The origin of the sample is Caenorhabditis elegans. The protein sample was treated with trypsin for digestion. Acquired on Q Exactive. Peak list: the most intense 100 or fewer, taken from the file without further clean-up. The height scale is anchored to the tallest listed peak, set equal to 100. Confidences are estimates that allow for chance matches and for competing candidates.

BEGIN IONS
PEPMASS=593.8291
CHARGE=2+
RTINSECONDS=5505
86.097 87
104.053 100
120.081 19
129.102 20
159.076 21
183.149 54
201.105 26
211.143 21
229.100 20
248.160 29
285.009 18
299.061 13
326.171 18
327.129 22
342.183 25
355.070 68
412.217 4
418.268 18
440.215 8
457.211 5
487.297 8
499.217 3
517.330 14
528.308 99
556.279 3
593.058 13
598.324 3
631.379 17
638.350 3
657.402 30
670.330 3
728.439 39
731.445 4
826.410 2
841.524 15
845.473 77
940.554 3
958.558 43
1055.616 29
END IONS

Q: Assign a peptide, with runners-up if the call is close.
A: MPIDVNVGITK, probability 99%

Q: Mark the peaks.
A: 248.160 -> y2 | 418.268 -> y4 | 517.330 -> y5 | 631.379 -> y6 | 845.473 -> y8 | 958.558 -> y9 | 1055.616 -> y10 | 528.308 -> y10 2+ | 229.100 -> b2 | 342.183 -> b3 | 457.211 -> b4 | 556.279 -> b5 | 670.330 -> b6 | 826.410 -> b8 | 129.102 -> y1-H2O | 940.554 -> y9-H2O | 201.105 -> a2 | 183.149 -> internal PI-CO | 211.143 -> internal PI | 326.171 -> internal PID | 638.350 -> internal PIDVNV | 86.097 -> immonium L/I | 104.053 -> immonium M